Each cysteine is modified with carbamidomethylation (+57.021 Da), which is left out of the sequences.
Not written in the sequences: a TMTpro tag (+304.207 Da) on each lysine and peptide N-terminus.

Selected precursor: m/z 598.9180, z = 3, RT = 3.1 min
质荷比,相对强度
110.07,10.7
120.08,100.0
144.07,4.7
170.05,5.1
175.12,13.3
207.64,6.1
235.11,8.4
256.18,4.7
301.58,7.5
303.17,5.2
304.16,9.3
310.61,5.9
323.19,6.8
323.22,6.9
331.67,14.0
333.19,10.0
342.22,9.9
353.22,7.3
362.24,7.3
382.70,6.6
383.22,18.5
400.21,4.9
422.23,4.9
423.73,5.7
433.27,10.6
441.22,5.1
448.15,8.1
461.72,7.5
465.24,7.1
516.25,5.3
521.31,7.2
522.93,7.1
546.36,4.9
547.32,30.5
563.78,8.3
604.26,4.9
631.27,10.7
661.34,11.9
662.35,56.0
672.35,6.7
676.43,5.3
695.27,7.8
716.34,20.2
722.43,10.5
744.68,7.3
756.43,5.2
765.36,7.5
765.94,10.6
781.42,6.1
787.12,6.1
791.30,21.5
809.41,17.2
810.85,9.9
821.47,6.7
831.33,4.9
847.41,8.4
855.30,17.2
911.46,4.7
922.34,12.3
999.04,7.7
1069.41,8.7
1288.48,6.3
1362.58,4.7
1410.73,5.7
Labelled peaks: {"y1": 175.12, "y2": 304.16, "y5": 695.27, "y6": 855.30, "b1": 362.24, "b2": 433.27, "b3": 547.32, "b4": 662.35, "b5": 809.41, "y5-CH4SO": 631.27, "y6-CH4SO": 791.30, "y7-CH4SO": 922.34, "y8-CH4SO": 1069.41, "a5": 781.42, "imm(F)": 120.08}
Top hit: GANDFMCDEM[+15.9949]ER
Probability: 99%
Theoretical neutral mass: 1793.7343 Da
Intensity explained: 47%
Backbone bonds with an ion: 9 of 11
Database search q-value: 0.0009
Protein match: T-complex protein 1 subunit alpha (TCP1, P17987)
Stretches of unproven order: D8-M10

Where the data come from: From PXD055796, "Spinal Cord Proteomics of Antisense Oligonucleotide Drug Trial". organism=Homo sapiens. Experimental condition: run type: fraction series; material: spinal cord tissue; extract: high-pH reversed-phase peptide fraction; fraction: 25. Protein digestion was performed with trypsin. MS2 spectra: HCD, acquired on Orbitrap Astral.